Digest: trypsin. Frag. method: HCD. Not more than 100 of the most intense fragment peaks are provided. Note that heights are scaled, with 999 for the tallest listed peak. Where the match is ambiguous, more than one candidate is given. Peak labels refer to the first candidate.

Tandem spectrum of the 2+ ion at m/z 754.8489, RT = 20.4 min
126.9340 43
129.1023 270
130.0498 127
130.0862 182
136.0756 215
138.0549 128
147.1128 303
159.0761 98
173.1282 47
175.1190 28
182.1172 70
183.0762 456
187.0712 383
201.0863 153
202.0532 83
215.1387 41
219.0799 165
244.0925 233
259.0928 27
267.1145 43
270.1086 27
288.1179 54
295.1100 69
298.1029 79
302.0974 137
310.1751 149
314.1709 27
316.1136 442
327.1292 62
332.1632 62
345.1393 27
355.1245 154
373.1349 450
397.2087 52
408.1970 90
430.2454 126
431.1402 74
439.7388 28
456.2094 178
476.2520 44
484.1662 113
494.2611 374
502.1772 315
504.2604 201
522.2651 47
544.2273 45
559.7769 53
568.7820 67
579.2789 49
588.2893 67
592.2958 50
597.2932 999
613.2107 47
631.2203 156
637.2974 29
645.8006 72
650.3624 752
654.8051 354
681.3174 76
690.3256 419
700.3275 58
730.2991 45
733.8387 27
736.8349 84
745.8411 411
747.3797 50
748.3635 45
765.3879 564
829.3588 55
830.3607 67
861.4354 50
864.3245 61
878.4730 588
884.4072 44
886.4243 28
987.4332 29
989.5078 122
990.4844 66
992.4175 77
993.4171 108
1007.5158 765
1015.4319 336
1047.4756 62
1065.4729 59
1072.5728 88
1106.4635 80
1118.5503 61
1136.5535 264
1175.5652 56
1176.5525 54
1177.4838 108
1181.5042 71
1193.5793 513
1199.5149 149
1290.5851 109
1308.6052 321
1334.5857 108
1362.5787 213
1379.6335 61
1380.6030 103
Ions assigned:
147.1128  y1+
310.1751  y2+
397.2087  y3+
494.2611  y4+
650.3624  y5+
765.3879  y6+
878.4730  y7+
439.7388  y7++
1007.5158  y8+
504.2604  y8++
1136.5535  y9+
568.7820  y9++
1193.5793  y10+
597.2932  y10++
1308.6052  y11+
654.8051  y11++
1379.6335  y12+
690.3256  y12++
130.0498  b1+
201.0863  b2+
316.1136  b3+
373.1349  b4+
502.1772  b5+
631.2203  b6+
1015.4319  b9+
1199.5149  b11+
1362.5787  b12+
129.1023  y1-H2O+
130.0862  y1-NH3+
476.2520  y4-H2O+
747.3797  y6-H2O+
748.3635  y6-NH3+
989.5078  y8-H2O+
990.4844  y8-NH3+
1118.5503  y9-H2O+
559.7769  y9-H2O++
1175.5652  y10-H2O+
1176.5525  y10-NH3+
588.2893  y10-H2O++
1290.5851  y11-H2O+
645.8006  y11-H2O++
681.3174  y12-H2O++
183.0762  b2-H2O+
298.1029  b3-H2O+
355.1245  b4-H2O+
484.1662  b5-H2O+
613.2107  b6-H2O+
1181.5042  b11-H2O+
288.1179  a3+
345.1393  a4+
987.4332  a9+
1334.5857  a12+
745.8411  parent-H2O++
159.0761  int(AD-CO)
187.0712  int(AD)
244.0925  int(ADG)
259.0928  int(EE)
302.0974  int(DGE)
431.1402  int(DGEE)
136.0756  Y immonium
Best match: (ac)-SADGEEIDRPSYK
Reliability: 0.99
Mods: acetylation on the N-terminus
Monoisotopic mass: 1507.6791 Da
Mass error: +2.8 ppm
Matched intensity: 83%